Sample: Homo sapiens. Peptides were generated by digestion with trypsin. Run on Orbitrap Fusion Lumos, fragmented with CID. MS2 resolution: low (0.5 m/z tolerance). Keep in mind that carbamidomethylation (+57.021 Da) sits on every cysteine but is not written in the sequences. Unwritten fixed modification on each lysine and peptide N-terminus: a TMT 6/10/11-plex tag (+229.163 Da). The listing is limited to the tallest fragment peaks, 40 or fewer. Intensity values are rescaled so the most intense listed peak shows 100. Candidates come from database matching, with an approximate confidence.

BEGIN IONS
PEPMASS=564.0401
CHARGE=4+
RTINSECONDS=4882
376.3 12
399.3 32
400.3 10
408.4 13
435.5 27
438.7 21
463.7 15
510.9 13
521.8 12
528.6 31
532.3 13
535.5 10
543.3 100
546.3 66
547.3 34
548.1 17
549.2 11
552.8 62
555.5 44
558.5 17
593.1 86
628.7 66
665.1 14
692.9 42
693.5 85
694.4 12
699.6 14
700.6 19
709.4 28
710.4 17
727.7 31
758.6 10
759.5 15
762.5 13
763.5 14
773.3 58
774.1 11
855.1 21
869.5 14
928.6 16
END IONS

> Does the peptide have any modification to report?
No modification to report.

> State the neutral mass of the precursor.
A neutral mass of 2252.131 Da follows from (m/z − 1.00728) × 4.

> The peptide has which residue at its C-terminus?
R = arginine.

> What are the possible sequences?
KLPEEEAECYFHSR
Match confidence: very strong, 99%
Next best: none found

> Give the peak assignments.
b6²⁺ = 593.1; y4 = 546.3; b7²⁺ = 628.7; b9²⁺ = 773.3; b8²⁺ = 692.9; y3 = 399.3; b5²⁺ = 528.6; y5 = 709.4; y6²⁺ = 435.5; b2 = 700.6; y5 iso1 = 710.4; y6 = 869.5; y3 iso1 = 400.3; y8²⁺ = 535.5

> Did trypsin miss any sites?
1 in total, after K1.

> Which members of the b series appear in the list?
b2, b5, b6, b7, b8 and b9.

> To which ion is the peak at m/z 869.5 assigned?
m/z 869.5 is assigned as y6, that is, the last 6 residues (CYFHSR), charge 1+.

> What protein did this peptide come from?
Pyridoxine-5'-phosphate oxidase (PNPO, Q9NVS9), residues 148 to 161.